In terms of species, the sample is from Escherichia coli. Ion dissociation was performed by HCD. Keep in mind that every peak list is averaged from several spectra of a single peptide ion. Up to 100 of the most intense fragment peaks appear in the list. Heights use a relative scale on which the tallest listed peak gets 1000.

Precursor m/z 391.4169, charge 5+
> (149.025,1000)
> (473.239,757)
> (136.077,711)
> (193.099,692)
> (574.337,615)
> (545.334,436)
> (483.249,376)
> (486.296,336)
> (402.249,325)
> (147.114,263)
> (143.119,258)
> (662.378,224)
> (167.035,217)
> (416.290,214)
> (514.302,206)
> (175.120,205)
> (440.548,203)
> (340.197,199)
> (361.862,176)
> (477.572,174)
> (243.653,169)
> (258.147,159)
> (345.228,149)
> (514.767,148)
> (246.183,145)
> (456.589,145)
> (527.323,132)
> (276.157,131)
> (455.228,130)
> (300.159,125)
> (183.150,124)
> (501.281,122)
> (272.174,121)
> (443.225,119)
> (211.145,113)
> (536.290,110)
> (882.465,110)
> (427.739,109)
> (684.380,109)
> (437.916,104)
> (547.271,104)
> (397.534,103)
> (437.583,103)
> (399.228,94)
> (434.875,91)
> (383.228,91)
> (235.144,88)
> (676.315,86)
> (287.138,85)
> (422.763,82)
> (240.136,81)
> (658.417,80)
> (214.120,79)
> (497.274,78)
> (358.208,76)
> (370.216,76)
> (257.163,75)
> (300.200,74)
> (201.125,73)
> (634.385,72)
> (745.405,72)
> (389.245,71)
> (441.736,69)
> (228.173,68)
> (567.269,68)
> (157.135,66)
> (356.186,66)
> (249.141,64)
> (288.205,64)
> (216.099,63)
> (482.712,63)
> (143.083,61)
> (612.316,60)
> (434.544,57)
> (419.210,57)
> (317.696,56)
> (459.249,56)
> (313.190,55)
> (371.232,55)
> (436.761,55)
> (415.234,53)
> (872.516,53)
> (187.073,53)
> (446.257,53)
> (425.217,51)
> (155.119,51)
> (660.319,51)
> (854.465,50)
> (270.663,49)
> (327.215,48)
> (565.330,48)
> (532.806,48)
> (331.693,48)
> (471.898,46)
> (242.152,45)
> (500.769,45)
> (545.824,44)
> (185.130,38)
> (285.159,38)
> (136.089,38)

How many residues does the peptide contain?
Its length is 18 residues.

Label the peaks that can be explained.
147.114 y(1), 276.157 y(2), 389.245 y(3), 486.296 y(4), 243.653 y(4) 2+, 545.824 y(9) 2+, 574.337 y(10) 2+, 383.228 y(10) 3+, 437.583 y(11) 3+, 684.380 y(12) 2+, 456.589 y(12) 3+, 257.163 b(3), 358.208 b(4), 473.239 b(5), 258.147 y(2)-H2O, 371.232 y(3)-H2O, 565.330 y(10)-H2O 2+, 240.136 b(3)-NH3, 340.197 b(4)-H2O, 455.228 b(5)-H2O, 327.215 internal GLR, 136.077 imm(Y), 437.916 y(11) 3+ 13C

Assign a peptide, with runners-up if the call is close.
KGATDIGYGLRPTHPLEK [99%]

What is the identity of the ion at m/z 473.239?
m/z 473.239 corresponds to b(5), i.e. the first 5 residues (KGATD), charge 1+.

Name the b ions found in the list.
b3, b4 and b5.

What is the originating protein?
Periplasmic nitrate reductase (napA, P33937), residues 294 to 311.

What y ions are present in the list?
y1, y2, y3, y4, y9, y10, y11 and y12.